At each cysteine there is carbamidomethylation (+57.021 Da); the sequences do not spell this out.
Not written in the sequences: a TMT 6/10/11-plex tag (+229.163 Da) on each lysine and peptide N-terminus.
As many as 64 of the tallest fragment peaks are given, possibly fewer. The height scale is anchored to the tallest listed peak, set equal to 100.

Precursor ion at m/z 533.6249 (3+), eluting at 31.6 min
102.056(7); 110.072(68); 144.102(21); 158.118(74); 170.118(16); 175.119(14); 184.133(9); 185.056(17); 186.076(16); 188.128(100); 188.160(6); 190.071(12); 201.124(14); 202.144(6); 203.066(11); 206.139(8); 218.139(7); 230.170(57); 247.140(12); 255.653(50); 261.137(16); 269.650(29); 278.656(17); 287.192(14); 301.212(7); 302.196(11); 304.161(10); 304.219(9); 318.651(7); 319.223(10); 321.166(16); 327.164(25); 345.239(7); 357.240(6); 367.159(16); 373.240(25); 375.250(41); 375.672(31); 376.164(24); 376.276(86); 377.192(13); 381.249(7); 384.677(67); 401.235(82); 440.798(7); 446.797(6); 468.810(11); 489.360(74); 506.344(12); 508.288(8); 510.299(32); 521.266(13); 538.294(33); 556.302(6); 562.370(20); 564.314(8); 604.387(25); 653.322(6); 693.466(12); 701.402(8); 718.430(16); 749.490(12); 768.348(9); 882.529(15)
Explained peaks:
y1 +K: 376.276
y2 +L: 489.360
y3 +D: 604.387
y4 +N: 718.430
b1 +G: 287.192
b2 +N: 401.235
b3 +H: 538.294
b3^2: 269.650
b4 +N(+0.98): 653.322
b4^2: 327.164
b5 +D: 768.348
b5^2: 384.677
y4-NH3: 701.402
b3-NH3: 521.266
b3-NH3^2: 261.137
b4-NH3^2: 318.651
b5-H2O^2: 375.672
b5-NH3^2: 376.164
a2: 373.240
a3: 510.299
H immonium: 110.072
intact tag: 230.170
Leading candidate: GNHN(+0.98)DLNDLK
Assignment confidence: high, 99%
Mods: deamidation on N4
Monoisotopic mass: 1597.8466 Da
Share of listed intensity explained: 52%
Backbone bonds with an ion: 9 of 9
Precursor neutral mass: 1597.853 Da
Residues the ladder does not order: none

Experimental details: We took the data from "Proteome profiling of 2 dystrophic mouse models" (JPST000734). The sample comes from Mus musculus. Conditions of this sample: strain: C57BL/6 background; material: tibialis anterior muscle; health: mixed: healthy and Duchenne muscular dystrophy models; time: 16 weeks of age; multiplexed genotypes: wild type, mdx, mdx52 (3 mice each); fraction: IEF fraction 34. Peptides were generated by digestion with trypsin. Fragmentation by HCD; spectra measured on Q Exactive.